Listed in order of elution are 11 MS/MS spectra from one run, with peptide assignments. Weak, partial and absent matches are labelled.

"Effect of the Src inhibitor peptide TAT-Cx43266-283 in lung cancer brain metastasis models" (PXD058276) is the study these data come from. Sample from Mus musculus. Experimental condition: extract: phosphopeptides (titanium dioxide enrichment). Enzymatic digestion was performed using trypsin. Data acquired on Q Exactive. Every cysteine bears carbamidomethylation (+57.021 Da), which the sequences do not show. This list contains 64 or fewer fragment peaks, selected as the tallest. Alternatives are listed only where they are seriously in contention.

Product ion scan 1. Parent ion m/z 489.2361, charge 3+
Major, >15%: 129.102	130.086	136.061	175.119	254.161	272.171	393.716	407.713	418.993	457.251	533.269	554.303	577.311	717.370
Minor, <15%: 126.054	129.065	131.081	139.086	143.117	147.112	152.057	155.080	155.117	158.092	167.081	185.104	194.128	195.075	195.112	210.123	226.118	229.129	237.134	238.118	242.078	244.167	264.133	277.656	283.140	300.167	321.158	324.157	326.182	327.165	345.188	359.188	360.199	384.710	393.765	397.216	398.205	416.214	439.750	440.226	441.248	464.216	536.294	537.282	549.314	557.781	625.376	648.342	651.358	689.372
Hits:
#1 PRPPEAS[Phospho]PPPGGAR 90%
Fragment ions: internal GA (129.07) | internal PG (155.08) | y1-NH3 (158.09) | y1 (175.12) | internal PP (195.11) | y5(2+) (229.13) | b2-NH3 (237.13) | b2 (254.16) | y6(2+) (277.66) | internal PGGA (283.14) | internal PPE (324.16) | y7(2+) (326.18) | b7-H3PO4(2+) (359.19) | y4 (360.20) | b8-H3PO4(2+) (407.71) | y5-NH3 (440.23) | y5 (457.25) | y6-NH3 (537.28) | a5 (549.31) | y6 (554.30) | y12-H3PO4(2+) (557.78) | b5 (577.31) | b6 (648.34) | y7 (651.36) | b7-H3PO4 (717.37)

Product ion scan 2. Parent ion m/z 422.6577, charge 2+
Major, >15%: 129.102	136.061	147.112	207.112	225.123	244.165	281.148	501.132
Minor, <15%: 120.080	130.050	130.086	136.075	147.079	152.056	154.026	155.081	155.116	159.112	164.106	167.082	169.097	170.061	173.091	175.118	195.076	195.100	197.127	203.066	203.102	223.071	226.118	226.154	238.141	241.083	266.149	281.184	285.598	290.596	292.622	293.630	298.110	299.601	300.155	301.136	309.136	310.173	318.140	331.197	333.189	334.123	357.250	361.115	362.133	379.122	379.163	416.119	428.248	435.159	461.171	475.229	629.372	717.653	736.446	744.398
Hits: none found

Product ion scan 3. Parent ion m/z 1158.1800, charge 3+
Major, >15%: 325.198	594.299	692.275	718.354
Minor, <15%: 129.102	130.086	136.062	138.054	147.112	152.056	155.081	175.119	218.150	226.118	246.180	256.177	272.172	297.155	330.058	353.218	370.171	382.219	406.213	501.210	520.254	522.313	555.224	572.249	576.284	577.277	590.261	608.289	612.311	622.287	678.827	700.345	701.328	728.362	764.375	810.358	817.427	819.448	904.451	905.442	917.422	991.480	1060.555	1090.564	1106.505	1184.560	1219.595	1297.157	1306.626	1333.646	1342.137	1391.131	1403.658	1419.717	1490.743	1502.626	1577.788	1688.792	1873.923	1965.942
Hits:
#1 RVS[Phospho]GPDPKPGSNCS[Phospho]PAQSALSEVSSVPTNGMAK 95%
Fragment ions: y1-H2O (129.10) | y1-NH3 (130.09) | y1 (147.11) | internal GP (155.08) | y2 (218.15) | b2 (256.18) | internal PAQ (297.16) | b3-H3PO4 (325.20) | internal PTNG (370.17) | b4-H3PO4 (382.22) | y4 (406.21) | internal PTNGM (501.21) | y5 (520.25) | internal PTNGMA (572.25) | b6-H3PO4 (594.30) | b6 (692.28) | y7-H2O (700.35) | y7-NH3 (701.33) | y7 (718.35) | y8 (817.43) | b8-H3PO4 (819.45) | y9 (904.45) | b8 (917.42) | y10 (991.48) | b11-H3PO4 (1060.56) | y11 (1090.56) | y12 (1219.60) | y13 (1306.63) | y27-H3PO4(2+) (1342.14) | y27(2+) (1391.13) | y14 (1419.72) | y15 (1490.74) | y16 (1577.79) | y17-NH3 (1688.79) | y19 (1873.92)

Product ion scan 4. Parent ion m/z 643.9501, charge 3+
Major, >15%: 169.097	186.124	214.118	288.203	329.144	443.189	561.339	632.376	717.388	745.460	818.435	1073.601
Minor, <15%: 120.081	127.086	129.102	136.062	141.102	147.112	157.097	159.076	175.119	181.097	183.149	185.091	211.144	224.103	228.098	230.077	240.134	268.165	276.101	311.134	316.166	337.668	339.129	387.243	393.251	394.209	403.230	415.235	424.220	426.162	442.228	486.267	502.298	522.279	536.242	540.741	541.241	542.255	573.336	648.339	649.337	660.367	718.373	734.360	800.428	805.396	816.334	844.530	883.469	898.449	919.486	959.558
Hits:
#1 LPSGS[Phospho]GPAS[Phospho]PTTGSAVDIR 60%
#2 LPS[Phospho]GSGPAS[Phospho]PTTGSAVDIR 40%
Too few site-determining ions to place the modification firmly.
Fragment ions under the best match: y1 (175.12) | a2 (183.15) | b2 (211.14) | y2 (288.20) | y3 (403.23) | b5-H3PO4 (424.22) | y4 (502.30) | y5 (573.34) | y6 (660.37) | y7 (717.39) | y8-H2O (800.43) | b9-H3PO4 (816.33) | y8 (818.44) | y9 (919.49)

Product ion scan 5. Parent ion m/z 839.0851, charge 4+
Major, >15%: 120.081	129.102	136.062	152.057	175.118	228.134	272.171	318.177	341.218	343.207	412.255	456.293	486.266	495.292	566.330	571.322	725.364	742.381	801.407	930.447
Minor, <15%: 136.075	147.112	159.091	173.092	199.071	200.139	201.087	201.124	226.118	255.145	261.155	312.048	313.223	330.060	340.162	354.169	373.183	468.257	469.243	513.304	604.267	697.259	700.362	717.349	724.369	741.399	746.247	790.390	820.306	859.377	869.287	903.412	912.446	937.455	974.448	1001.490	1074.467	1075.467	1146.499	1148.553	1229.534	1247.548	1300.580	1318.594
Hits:
#1 RTDS[Phospho]THSS[Phospho]NESEYTFSSEFAETEDIAPR 15%
#2 RTDS[Phospho]THS[Phospho]SNESEYTFSSEFAETEDIAPR 10%
#3 RTDS[Phospho]THSSNES[Phospho]EYTFSSEFAETEDIAPR 10%
#4 RTDSTHS[Phospho]S[Phospho]NESEYTFSSEFAETEDIAPR 10%
Too few site-determining ions to place the modification firmly.
Fragment ions under the best match: immonium F (120.08) | immonium Y (136.08) | y1 (175.12) | y2-NH3 (255.15) | y2 (272.17) | y3 (343.21) | b3 (373.18) | y4 (456.29) | y5 (571.32) | b12-H3PO4(2+) (697.26) | y6 (700.36) | b12(2+) (746.25) | y7 (801.41) | b14-H2O(2+) (869.29) | y8-H2O (912.45) | y8 (930.45) | y9 (1001.49) | y10 (1148.55)

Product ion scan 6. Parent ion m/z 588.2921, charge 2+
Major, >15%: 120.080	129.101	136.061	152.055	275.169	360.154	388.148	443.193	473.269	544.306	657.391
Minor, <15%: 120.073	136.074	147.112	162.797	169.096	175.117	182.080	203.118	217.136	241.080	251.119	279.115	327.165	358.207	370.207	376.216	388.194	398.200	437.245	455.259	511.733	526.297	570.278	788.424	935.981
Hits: not identified

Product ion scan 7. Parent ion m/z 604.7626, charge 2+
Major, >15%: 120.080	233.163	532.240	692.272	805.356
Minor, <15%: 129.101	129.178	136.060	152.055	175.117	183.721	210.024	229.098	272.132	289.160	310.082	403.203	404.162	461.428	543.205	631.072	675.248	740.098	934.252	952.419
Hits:
#1 DEEGVFENNR 55%
Fragment ions: immonium F (120.08) | y1 (175.12) | y2-NH3 (272.13) | y2 (289.16) | y3 (403.20) | y4 (532.24)

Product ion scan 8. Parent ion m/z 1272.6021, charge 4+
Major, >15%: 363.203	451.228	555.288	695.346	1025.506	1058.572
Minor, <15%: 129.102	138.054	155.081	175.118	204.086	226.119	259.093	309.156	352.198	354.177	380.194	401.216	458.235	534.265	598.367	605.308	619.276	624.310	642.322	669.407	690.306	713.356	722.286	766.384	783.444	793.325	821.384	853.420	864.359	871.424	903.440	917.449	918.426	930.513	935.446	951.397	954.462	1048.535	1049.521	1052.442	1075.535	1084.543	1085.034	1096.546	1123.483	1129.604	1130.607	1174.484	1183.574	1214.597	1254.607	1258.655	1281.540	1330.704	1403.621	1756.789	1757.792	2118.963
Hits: unknown

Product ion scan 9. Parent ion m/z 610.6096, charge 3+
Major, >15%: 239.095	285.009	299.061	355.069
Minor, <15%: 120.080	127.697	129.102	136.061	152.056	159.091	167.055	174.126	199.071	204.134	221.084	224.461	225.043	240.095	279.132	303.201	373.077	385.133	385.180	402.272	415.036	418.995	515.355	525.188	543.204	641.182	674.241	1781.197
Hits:
#1 S[Phospho]ATDADMVNSGWLVVGK 65%
#2 SAT[Phospho]DADMVNSGWLVVGK 20%
Too few site-determining ions to place the modification firmly.
Fragment ions under the best match: y1-H2O (129.10) | immonium W (159.09) | y2 (204.13) | y3 (303.20) | y4 (402.27) | y5 (515.36) | b6-H3PO4 (543.20) | b6 (641.18) | b7-H3PO4 (674.24)

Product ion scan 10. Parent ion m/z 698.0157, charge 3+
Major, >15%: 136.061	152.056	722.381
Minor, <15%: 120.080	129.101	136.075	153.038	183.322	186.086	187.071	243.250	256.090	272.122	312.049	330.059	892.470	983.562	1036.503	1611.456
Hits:
#1 DASVAEAWLLGQEPYLSSR 60%
Fragment ions: immonium Y (136.08) | b2 (187.07) | b3-H2O (256.09) | internal AEA (272.12) | y6 (722.38) | y9 (1036.50)

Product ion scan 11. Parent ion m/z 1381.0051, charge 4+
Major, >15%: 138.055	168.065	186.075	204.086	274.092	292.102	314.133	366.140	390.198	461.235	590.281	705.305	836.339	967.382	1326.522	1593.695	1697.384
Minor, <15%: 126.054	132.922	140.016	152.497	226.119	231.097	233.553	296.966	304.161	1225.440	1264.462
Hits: no reliable match